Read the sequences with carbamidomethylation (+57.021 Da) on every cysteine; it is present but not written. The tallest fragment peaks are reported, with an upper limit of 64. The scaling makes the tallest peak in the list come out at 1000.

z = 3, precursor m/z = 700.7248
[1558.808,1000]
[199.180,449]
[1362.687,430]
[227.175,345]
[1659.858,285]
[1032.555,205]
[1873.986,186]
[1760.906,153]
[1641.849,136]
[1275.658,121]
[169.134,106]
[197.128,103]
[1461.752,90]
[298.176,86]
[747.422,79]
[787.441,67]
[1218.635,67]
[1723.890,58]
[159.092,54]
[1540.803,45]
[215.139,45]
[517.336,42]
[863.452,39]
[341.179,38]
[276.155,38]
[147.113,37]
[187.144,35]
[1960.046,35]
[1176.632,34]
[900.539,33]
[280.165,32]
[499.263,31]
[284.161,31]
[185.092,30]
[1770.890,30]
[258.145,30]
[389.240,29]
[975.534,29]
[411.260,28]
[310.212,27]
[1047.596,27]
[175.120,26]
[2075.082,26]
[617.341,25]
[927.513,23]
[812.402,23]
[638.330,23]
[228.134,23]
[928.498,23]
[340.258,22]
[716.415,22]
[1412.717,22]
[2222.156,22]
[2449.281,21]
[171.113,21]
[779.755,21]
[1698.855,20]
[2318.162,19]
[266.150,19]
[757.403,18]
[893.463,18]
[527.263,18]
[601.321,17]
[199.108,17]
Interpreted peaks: 147.11 (y1+); 276.16 (y2+); 389.24 (y3+); 517.34 (y4+); 747.42 (y6+); 975.53 (y8+); 1032.56 (y9+); 1218.64 (y10+); 1275.66 (y11+); 638.33 (y11++); 1362.69 (y12+); 1461.75 (y13+); 1558.81 (y14+); 1659.86 (y15+); 1760.91 (y16+); 1873.99 (y17+); 227.18 (b2+); 340.26 (b3+); 258.15 (y2-H2O+); 1540.80 (y14-H2O+); 1641.85 (y15-H2O+); 928.50 (y17-H2O++); 199.18 (a2+); 169.13 (int(PV-CO)); 171.11 (int(GL)); 187.14 (int(LT-CO)); 197.13 (int(PV)); 199.11 (int(TP)); 215.14 (int(LT)); 266.15 (int(PVS-H2O)); 280.17 (int(TPV-H2O)); 284.16 (int(PVS)); 298.18 (int(TPV)); 341.18 (int(PVSG)); 527.26 (int(PVSGW)); 159.09 (Imm-W)
Assignment: LLLTTPVSGWGLDTEKLEK
Confidence: confident
Modifications: none
Explained intensity: 85%
Bonds covered: 15 of 18
Precursor neutral mass: 2099.153 Da
Order not fixed by the main ion series: L12-D13, T14-E15

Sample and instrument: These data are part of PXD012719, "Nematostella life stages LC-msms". Sample from Nematostella vectensis. Protease: trypsin. Analysis was carried out on Q Exactive. The peak lists were processed by MaxQuant, which moves fragments of known charge to their 1+ m/z.